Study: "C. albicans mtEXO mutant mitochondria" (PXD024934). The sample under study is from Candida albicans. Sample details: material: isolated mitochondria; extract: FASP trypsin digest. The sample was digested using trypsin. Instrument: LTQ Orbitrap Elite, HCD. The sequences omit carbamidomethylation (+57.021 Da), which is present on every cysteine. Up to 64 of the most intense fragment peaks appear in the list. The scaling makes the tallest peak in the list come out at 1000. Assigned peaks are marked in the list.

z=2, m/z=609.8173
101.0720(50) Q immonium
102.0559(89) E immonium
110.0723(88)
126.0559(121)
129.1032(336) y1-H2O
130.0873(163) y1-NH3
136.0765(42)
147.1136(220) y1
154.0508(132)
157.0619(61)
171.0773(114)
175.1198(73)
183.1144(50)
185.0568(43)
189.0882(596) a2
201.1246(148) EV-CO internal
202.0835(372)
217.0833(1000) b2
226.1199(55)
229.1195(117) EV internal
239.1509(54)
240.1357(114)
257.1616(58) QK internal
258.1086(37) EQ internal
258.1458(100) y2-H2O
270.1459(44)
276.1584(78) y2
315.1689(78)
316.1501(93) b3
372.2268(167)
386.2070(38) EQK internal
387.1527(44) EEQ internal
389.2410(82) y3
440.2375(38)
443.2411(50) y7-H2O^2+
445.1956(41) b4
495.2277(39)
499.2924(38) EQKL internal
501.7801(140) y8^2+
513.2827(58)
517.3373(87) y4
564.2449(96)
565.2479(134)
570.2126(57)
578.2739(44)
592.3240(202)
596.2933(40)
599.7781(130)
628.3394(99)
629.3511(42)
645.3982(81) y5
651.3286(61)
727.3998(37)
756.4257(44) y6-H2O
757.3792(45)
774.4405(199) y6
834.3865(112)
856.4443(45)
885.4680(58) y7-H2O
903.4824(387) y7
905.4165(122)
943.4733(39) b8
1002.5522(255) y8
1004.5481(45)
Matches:
1. SEVEEQKLEK, probability 99%
Formula: C51H87N13O21
Monoisotopic mass: 1217.6139 Da
Precursor error: +5.0 ppm
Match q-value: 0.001
Protein: Slk19p (KER1, Q5ADT0)
Position in protein: 196-205
Species: Candida albicans
Precursor neutral mass: 1217.620 Da
Residues the ladder does not order: S1-E2